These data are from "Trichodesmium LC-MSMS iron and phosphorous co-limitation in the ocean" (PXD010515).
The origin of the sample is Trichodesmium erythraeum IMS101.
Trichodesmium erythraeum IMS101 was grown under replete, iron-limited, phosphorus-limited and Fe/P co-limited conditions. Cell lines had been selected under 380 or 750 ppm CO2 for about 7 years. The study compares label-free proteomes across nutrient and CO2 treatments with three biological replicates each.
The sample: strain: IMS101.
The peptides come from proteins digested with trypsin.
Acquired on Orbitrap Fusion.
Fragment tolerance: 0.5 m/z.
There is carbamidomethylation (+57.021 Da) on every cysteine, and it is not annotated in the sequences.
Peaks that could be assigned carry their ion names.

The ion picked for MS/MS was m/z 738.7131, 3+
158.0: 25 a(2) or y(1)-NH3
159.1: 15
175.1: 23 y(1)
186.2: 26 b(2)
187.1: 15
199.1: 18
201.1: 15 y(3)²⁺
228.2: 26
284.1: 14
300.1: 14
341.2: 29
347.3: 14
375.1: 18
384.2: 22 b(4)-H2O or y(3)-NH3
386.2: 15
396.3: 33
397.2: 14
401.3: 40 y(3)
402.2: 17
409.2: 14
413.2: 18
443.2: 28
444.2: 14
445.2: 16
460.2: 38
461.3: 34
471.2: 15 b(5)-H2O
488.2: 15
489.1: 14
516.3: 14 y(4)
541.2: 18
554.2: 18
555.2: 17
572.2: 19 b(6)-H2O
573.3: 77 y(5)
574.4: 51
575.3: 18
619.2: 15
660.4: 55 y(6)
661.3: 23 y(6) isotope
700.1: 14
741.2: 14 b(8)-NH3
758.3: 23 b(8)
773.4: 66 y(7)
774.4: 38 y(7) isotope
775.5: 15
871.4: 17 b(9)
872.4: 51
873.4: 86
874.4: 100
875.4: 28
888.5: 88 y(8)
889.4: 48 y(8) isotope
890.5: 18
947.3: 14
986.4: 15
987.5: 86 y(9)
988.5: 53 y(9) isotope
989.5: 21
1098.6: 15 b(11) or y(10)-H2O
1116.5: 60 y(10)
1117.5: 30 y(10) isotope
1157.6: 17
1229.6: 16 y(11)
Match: NASESTPAINLEVDLSGDLLR
Assignment confidence: 99%
Intensity explained: 49% | Bond coverage: 13 of 20 | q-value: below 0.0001 | Observed mass: 2213.117 Da | Order not shown by the fragments: N1-A2, S3-A8